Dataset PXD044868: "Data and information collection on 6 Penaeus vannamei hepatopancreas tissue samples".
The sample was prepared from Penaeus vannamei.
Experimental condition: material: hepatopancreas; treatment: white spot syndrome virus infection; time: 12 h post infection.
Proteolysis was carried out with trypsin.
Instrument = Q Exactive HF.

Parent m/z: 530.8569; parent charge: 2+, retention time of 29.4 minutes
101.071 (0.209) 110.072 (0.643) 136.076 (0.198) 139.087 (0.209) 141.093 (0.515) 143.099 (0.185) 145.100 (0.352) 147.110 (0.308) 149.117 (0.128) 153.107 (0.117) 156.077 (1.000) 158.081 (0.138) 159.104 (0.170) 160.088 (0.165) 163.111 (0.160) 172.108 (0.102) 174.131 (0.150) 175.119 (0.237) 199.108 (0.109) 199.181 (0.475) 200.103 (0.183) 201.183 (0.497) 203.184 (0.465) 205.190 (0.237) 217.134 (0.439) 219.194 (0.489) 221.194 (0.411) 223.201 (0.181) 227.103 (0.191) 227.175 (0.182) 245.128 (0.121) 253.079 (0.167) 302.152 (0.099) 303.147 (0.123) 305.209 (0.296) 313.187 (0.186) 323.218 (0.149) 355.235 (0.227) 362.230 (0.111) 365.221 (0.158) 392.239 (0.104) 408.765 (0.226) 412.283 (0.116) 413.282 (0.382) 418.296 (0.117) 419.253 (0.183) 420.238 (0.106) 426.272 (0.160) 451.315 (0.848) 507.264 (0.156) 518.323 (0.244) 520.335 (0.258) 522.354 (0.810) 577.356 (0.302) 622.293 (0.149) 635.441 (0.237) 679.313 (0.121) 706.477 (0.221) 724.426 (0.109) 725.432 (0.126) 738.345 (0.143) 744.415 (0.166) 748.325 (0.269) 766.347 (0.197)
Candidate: LIQAIAK[iTRAQ8plex]
Estimated confidence: good
Modified residues: an iTRAQ 8-plex tag on K7
Elemental formula: C42[13C]7H89N12[15N]O12
Theoretical neutral mass: 1059.6959 Da
Precursor error: +3.2 ppm
Bond coverage: 5 of 6
Observed mass: 1059.699 Da
Interpreted peaks:
451.32 y1
522.35 y2
635.44 y3
706.48 y4
227.18 b2
355.24 b3
426.27 b4
199.18 a2
101.07 Imm-Q